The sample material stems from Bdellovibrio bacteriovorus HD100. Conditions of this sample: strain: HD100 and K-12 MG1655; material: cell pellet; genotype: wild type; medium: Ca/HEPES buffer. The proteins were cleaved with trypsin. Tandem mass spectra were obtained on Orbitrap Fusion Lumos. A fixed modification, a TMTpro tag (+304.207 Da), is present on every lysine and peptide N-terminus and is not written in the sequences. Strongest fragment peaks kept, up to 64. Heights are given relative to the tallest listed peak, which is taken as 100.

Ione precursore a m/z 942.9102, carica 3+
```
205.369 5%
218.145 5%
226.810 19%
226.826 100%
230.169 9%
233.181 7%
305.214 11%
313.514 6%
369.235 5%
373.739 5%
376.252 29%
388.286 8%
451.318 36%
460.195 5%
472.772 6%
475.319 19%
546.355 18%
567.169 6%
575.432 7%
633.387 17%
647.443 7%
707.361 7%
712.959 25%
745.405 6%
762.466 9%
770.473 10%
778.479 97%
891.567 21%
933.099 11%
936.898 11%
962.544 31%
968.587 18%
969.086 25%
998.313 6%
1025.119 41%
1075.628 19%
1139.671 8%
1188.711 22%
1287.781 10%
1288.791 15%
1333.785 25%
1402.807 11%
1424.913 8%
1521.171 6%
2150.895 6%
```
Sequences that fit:
#1 AVASLTDLLVDTKLPMVK: 99%
PTMs: only the fixed ones | Calculated monoisotopic mass: 2825.7122 Da | Intensity explained: 67% | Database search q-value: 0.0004 | Source protein: Component of the Tol biopolymer transport system (Bd2053, Q6MLF8) | Location: 853-870
Assignments:
cleaved tag 305.214
b1 376.252
y1 451.318
b2 475.319
b3 546.355
b4 633.387
internal-TKL 647.443
y7(2+) 712.959
internal-DTKL 762.466
y8(2+) 770.473
y4 778.479
y5 891.567
y11(2+) 933.099
prec-18(3+) 936.898
b7 962.544
b13(2+) 968.587
b13(2+)+i 969.086
b14(2+) 1025.119
b8 1075.628
b9 1188.711
b10 1287.781
b10+i 1288.791
b11 1402.807
y7 1424.913